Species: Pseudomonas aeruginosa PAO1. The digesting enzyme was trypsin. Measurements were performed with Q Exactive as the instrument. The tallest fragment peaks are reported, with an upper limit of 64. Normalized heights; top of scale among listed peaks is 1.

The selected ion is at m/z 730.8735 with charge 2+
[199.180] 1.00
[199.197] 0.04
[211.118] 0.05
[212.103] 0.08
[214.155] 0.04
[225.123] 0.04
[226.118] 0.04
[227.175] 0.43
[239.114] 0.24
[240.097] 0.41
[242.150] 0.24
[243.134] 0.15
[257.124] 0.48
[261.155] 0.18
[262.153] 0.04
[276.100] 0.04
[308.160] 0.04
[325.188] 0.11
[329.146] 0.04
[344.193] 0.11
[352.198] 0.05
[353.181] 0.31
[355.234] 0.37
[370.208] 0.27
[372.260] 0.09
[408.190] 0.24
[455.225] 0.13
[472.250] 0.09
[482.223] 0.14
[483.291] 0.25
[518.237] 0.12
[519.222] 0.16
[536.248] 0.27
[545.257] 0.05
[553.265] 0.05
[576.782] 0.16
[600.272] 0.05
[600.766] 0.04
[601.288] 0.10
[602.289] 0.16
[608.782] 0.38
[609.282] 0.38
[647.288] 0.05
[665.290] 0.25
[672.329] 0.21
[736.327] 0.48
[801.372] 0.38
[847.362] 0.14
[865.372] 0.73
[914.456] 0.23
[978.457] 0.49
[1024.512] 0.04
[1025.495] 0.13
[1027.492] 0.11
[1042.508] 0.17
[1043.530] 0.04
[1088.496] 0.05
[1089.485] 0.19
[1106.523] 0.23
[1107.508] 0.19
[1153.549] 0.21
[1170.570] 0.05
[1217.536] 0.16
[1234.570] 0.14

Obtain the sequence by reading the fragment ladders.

For the precursor at m/z 730.8735 in charge state 2+, the neutral mass is 1459.732 Da.

Stepping through the y ions from the C-terminus, beginning from water plus a proton (19.018):
y2 261.155: +242.137 = a gap consistent with E + L/I, or K + N
y3 408.190: +147.035 = M(+15.99)
y4 536.248: +128.058 = Q
y5 665.290: +129.042 = E
y6 736.327: +71.037 = A
y7 865.372: +129.045 = E
y8 978.457: +113.085 = L/I
y10 1234.570: +256.113 = possibly Q + Q
What is left from the last y ion to MH+: 226.17 = possibly L/I + L/I

b series, read from the N-terminus, starting from a proton (1.007):
b2 227.175: +226.168 = possibly L/I + L/I
b3 355.234: +128.059 = Q
b4 483.291: +128.057 = Q

Partial sequence: [226.168]QQLEAEQM[Oxidation][242.137]. Read L as L or I.

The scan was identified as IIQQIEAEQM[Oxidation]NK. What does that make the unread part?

II accounts for the 226.168 gap (calc. 226.168).
NK accounts for the 242.137 gap (calc. 242.138).
Whole peptide: calculated 1459.734 Da, measured 1459.732.

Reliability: firm
Annotated peaks: 199.180 a_2; 865.372 y_7; 978.457 y_8; 736.327 y_6; 257.124 int(QQ); 227.175 b_2; 609.282 y_10-H2O^2+i; 801.372 y_7-CH4SO; 608.782 y_10-H2O^2; 355.234 b_3; 536.248 y_4; 370.208 int(IQQ); 665.290 y_5; 483.291 b_4; 242.150 int(IQ); 408.190 y_3; 914.456 y_8-CH4SO; 672.329 y_6-CH4SO; 1089.485 y_9-NH3; 261.155 y_2; 1042.508 y_9-CH4SO; 1217.536 y_10-NH3; 519.222 y_4-NH3; 243.134 int(IE); 847.362 y_7-H2O; 1234.570 y_10; 518.237 y_4-H2O; 344.193 y_3-CH4SO; 472.250 y_4-CH4SO; 1170.570 y_10-CH4SO; 1088.496 y_9-H2O; 225.123 int(IE-H2O); 214.155 int(IQ-CO); 329.146 int(AEQ); 276.100 int(QM[Oxidation])